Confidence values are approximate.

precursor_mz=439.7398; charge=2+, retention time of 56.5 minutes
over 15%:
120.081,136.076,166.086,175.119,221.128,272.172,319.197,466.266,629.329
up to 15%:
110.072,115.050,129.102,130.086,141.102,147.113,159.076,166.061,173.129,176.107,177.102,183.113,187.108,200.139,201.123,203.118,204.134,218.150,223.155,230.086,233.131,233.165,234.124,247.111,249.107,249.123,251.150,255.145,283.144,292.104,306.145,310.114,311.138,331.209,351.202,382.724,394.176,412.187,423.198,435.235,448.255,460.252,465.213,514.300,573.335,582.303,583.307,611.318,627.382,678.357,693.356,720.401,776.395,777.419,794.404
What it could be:
* TGFLEVGR (prob. 0.95)
* TGFLDAVR (prob. 0.05)
Different peptides fit this precursor.
Elemental formula: C39H63N11O12
Theoretical neutral mass: 877.4658 Da
Intensity explained: 21%
Cleavages seen: 6 of 7
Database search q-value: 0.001
From protein: Predicted mitochondrial carrier protein (A0A0F7SEZ0)
Residues: 179-186
Assignments, taking the likeliest candidate:
ion	m/z
F immonium	120.081
b6-H2O	629.329
y1	175.119
y5	573.335
y4	460.252
y7	777.419
b2	159.076
y3	331.209
y6	720.401
b3	306.145
Apparently also in the isolation window: TFYFTAK (2+), giving y1 147.113, y2 218.150, b2 249.123, y3 319.197, b3 412.187, y4 466.266, y6 776.395

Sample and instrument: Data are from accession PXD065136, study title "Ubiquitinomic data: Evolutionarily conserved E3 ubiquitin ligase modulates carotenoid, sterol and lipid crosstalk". Sample origin: Phaffia rhodozyma. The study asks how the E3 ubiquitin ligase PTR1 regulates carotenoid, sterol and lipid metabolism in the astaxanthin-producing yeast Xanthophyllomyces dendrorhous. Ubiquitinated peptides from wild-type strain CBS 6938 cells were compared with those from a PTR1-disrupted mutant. Conditions of this sample: strain: CBS 6938; genotype: wild type; material: cells; time: 12 h culture; extract: K-ε-GG ubiquitin remnant peptide enrichment. Protease: trypsin. Mass spectrometer: Q Exactive HF-X. Fragmentation method: HCD.